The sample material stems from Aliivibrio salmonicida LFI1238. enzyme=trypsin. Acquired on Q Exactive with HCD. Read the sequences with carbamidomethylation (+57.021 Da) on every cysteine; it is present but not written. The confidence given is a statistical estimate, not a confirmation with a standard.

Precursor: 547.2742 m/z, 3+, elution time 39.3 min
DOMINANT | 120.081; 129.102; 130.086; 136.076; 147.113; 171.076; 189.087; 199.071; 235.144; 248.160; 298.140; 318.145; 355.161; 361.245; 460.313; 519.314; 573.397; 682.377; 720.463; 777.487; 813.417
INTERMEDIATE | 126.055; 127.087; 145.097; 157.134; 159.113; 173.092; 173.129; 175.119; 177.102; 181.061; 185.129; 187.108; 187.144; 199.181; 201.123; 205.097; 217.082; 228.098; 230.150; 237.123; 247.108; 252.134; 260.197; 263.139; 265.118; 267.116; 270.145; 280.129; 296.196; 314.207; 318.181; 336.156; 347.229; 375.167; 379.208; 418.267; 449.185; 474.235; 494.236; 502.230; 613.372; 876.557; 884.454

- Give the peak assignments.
  147.11 = y(1) +K | 248.16 = y(2) +T | 347.23 = y(3) +V | 418.27 = y(4) +A | 519.31 = y(5) +T | 682.38 = y(6) +Y | 813.42 = y(7) +M | 884.45 = y(8) +A | 263.14 = b(2) +VY | 129.10 = y(1)-H2O | 130.09 = y(1)-NH3 | 230.15 = y(2)-H2O | 201.12 = y(4)-NH3^2+ | 235.14 = a(2) | 318.15 = internal YTA-H2O | 336.16 = internal YTA | 120.08 = imm(F) | 136.08 = imm(Y)

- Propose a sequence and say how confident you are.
  VYTSGFTAMYTAVTK
Conf.: 0.99
Apparently also in the isolation window: ESVGFLVTIK, 2+, precursor 546.82. Ions: 217.08 = b(2) | 260.20 = y(2) | 361.25 = y(3) | 460.31 = y(4) | 573.40 = y(5) | 720.46 = y(6) | 777.49 = y(7) | 876.56 = y(8)